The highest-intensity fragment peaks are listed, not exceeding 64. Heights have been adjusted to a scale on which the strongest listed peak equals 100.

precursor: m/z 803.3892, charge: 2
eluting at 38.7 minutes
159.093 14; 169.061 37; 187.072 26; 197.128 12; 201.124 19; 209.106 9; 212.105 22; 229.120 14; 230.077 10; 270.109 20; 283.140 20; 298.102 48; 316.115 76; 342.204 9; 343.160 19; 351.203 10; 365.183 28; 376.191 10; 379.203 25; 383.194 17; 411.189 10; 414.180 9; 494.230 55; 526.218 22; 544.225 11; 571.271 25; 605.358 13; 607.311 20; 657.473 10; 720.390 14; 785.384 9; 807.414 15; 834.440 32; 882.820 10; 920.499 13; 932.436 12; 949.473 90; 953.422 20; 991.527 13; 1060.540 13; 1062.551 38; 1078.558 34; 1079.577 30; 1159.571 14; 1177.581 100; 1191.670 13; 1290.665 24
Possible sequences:
1) EGEIDIDNLIDTMK (99%)
Elemental formula: C67H112N16O27S
Monoisotopic mass: 1604.7604 Da
Error: +2.2 ppm
Explained intensity: 65%
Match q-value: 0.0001
Neutral mass: 1604.764 Da
Order not shown by the fragments: E1-G2, T12-K14
Fragment matches: 169.06 (b2-18), 187.07 (b2), 201.12 (internal ID-28), 229.12 (internal ID), 230.08 (internal DN), 298.10 (b3-18), 316.12 (b3), 342.20 (internal IDI), 343.16 (internal IDN), 379.20 (y3), 411.19 (b4-18), 494.23 (y4), 526.22 (b5-18), 544.23 (b5), 607.31 (y5), 720.39 (y6), 834.44 (y7), 932.44 (y8-17), 949.47 (y8), 1062.55 (y9), 1159.57 (y10-18), 1177.58 (y10), 1290.67 (y11)

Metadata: Digest: trypsin. Ion dissociation was performed by HCD.